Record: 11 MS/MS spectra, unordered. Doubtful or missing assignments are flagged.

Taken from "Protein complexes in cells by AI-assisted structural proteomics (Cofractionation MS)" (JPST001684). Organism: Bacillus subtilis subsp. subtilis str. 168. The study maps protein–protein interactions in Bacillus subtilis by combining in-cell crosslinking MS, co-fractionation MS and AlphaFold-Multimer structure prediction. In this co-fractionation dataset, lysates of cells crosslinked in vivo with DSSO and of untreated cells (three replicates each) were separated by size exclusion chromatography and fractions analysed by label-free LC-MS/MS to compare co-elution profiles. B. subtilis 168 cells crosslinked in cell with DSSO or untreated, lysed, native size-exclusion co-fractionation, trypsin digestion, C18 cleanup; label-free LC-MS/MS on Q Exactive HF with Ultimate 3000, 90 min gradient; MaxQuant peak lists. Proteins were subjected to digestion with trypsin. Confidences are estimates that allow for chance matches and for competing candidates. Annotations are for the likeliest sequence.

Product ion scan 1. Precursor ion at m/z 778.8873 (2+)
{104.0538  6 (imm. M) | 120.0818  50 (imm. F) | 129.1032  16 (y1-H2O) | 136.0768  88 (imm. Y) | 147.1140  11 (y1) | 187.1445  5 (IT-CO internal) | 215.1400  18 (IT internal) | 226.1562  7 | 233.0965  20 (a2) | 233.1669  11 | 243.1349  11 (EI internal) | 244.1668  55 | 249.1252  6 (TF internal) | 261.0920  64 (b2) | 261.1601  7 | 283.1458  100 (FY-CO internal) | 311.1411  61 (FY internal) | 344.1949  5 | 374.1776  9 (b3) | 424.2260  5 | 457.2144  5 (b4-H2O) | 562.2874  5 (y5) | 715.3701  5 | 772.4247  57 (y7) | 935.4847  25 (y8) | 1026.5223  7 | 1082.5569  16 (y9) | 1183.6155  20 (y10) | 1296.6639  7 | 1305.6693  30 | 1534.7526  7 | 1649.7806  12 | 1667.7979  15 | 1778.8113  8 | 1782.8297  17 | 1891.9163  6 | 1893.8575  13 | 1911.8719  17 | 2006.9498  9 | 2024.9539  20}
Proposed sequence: MEITFYPLTDAQK 99%
Calculated mass: 1555.7592 Da
Precursor mass error: +0.5 ppm
Measured neutral mass: 1555.760 Da

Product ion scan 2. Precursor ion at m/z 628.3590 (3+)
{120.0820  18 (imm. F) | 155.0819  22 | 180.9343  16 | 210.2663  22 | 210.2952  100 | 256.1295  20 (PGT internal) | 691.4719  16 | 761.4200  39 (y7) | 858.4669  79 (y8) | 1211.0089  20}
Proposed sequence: ILGPSIFSPLPGTISVER 60%
Measured neutral mass: 1882.055 Da

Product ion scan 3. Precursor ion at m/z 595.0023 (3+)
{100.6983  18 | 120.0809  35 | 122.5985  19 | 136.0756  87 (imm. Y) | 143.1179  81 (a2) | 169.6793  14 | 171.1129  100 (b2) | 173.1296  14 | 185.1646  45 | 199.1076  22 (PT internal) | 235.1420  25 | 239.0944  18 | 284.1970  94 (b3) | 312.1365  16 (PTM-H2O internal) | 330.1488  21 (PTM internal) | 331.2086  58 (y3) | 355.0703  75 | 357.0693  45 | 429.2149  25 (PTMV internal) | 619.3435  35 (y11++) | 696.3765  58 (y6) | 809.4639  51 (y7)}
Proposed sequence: GLLVYPTMVLHLDVGR 90%
Calculated mass: 1781.9862 Da
Precursor mass error: -0.6 ppm
Measured neutral mass: 1781.985 Da

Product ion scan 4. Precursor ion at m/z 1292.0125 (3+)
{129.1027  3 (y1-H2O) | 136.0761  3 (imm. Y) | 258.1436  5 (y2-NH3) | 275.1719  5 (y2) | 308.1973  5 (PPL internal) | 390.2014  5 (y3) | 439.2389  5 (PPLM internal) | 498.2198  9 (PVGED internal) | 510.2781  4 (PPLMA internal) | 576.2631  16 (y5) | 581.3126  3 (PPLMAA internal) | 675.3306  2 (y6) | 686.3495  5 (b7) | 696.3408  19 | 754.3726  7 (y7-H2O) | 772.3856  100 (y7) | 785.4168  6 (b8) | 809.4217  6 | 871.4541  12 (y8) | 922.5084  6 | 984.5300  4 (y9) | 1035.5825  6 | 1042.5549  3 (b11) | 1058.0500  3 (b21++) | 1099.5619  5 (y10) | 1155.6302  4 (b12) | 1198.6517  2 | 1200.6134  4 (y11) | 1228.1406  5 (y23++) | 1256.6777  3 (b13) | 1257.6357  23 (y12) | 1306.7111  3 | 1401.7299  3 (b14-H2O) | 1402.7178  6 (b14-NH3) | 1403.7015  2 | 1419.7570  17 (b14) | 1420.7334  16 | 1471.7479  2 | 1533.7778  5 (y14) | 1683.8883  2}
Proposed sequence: SKGNEAVVSGLLTYPPLMAADILLYGTDLVPVGEDQK 98%
Calculated mass: 3873.0122 Da
Precursor mass error: +0.9 ppm
Measured neutral mass: 3873.016 Da

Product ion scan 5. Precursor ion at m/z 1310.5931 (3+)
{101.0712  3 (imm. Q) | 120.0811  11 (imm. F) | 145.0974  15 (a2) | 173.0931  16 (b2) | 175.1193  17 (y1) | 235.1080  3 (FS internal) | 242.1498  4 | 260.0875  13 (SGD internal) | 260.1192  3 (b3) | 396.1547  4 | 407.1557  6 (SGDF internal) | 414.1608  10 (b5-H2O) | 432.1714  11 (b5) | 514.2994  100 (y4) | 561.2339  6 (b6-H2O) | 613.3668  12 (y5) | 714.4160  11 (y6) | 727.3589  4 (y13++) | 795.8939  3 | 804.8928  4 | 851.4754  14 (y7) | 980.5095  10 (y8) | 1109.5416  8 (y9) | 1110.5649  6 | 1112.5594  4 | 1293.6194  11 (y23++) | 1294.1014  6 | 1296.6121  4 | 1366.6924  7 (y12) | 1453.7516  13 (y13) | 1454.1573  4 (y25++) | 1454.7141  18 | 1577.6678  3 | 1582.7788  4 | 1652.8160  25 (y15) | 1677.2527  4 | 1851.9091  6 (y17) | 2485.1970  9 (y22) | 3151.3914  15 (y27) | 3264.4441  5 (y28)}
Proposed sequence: TASGDFSLDEC[+71.0371]FTFDELEAQAQSGTVEEHTVPIER 90%
Measured neutral mass: 3928.757 Da

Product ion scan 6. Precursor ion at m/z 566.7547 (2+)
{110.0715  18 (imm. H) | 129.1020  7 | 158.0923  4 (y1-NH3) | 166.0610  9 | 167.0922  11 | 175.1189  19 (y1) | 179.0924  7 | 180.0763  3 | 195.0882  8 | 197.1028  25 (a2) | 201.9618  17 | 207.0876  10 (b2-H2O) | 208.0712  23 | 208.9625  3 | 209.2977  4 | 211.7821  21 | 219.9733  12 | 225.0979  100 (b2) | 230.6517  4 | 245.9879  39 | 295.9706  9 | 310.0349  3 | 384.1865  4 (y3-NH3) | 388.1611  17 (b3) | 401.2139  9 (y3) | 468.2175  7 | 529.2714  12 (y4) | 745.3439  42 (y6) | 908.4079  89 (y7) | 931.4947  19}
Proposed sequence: SHYSEQPER 99%
Calculated mass: 1131.4945 Da
Precursor mass error: +0.3 ppm
Measured neutral mass: 1131.495 Da

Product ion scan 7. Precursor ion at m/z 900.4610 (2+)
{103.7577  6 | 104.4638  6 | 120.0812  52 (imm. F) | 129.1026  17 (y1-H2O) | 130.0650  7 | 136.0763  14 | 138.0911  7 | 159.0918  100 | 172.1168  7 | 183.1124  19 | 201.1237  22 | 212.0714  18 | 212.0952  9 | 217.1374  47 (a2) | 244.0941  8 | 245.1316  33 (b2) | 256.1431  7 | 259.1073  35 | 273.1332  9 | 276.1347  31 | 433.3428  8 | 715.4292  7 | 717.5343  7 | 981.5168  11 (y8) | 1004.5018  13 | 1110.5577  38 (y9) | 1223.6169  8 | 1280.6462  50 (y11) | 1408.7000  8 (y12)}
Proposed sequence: MIFQGIEFTGERPFK 90%
Calculated mass: 1798.9076 Da
Precursor mass error: -0.1 ppm
Measured neutral mass: 1798.907 Da

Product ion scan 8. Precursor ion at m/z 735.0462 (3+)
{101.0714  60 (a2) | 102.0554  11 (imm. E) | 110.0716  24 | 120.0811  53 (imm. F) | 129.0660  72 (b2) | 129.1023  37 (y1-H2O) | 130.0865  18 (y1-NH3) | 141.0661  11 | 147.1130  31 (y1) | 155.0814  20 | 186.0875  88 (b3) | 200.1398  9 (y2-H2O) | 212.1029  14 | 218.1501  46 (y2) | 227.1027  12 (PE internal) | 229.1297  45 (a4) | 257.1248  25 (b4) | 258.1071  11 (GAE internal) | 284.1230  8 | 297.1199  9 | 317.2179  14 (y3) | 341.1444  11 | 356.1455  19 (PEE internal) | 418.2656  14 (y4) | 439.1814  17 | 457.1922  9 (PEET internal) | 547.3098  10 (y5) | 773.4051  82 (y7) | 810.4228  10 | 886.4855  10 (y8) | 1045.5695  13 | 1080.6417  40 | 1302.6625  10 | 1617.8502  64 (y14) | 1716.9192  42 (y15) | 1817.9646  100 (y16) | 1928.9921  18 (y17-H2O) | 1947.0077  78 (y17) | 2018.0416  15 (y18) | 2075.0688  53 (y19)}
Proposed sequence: GAGAETVGLRFEELPEETVAK 99%
Calculated mass: 2202.1168 Da
Precursor mass error: -0.0 ppm
Measured neutral mass: 2202.117 Da

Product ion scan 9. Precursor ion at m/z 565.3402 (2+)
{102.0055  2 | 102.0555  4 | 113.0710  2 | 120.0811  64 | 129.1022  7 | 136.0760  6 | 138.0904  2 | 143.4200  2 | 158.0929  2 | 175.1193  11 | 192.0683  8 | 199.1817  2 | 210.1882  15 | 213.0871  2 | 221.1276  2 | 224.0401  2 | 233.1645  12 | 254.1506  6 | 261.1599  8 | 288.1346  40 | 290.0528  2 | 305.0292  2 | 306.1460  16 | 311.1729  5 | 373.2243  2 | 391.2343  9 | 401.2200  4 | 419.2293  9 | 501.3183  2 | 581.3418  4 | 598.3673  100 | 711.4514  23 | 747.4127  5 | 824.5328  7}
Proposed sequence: unidentified
Measured neutral mass: 1128.666 Da

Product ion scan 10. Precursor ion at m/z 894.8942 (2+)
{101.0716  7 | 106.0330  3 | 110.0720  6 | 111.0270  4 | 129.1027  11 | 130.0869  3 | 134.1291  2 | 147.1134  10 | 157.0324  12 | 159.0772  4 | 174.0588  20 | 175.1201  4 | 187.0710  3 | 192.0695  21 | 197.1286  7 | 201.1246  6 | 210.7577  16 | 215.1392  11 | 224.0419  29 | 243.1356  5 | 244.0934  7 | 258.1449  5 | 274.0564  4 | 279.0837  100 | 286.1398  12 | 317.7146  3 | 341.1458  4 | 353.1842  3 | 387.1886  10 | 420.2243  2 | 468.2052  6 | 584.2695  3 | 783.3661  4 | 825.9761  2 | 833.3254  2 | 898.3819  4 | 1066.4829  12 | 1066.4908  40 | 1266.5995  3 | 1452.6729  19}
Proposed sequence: no reliable match
Measured neutral mass: 1787.774 Da

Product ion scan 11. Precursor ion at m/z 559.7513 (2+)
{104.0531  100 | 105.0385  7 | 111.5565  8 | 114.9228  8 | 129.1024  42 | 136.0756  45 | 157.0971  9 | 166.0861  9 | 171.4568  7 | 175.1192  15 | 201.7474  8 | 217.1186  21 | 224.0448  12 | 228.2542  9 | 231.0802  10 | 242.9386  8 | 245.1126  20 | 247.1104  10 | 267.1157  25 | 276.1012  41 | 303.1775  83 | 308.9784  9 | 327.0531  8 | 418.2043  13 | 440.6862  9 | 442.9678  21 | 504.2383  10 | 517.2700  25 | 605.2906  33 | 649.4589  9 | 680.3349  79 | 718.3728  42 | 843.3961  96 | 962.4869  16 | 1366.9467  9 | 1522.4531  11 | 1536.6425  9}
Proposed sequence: none found
Measured neutral mass: 1117.488 Da